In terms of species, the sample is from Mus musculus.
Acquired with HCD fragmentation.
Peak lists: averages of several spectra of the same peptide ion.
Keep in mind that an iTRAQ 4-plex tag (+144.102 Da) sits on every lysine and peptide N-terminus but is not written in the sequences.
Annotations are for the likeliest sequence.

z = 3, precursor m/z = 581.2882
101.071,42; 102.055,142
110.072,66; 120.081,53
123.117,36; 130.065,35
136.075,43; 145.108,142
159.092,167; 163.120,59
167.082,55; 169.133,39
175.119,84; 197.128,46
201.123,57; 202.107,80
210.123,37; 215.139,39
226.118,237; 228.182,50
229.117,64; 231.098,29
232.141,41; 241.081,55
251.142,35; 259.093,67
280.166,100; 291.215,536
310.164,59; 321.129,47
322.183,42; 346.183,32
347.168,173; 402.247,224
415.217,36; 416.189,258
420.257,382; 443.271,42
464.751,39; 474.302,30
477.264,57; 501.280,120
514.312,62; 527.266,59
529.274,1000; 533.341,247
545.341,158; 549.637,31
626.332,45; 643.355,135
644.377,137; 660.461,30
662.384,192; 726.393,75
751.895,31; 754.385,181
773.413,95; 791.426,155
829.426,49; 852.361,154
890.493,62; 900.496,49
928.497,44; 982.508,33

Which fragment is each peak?
immonium Q (101.071); immonium E (102.055); tag ion (145.108); int VE-CO (201.123); int PQ (226.118); int VE (229.117); int EE-CO (231.098); b1 (232.141); int EE-H2O (241.081); int EE (259.093); y1 (291.215); b2 (347.168); y2-H2O (402.247); b3-H3PO4 (416.189); y2 (420.257); b4-H3PO4 (529.274); y3 (533.341); b5-H3PO4 (626.332); y4-H2O (644.377); y4 (662.384); b6-H3PO4 (754.385); y5-H2O (773.413); y5 (791.426); b6 (852.361); y6 (890.493)

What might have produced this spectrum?
SDS[Phospho]LPQVEELEK
Posterior probability: 99%

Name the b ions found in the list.
b1, b2 and b6.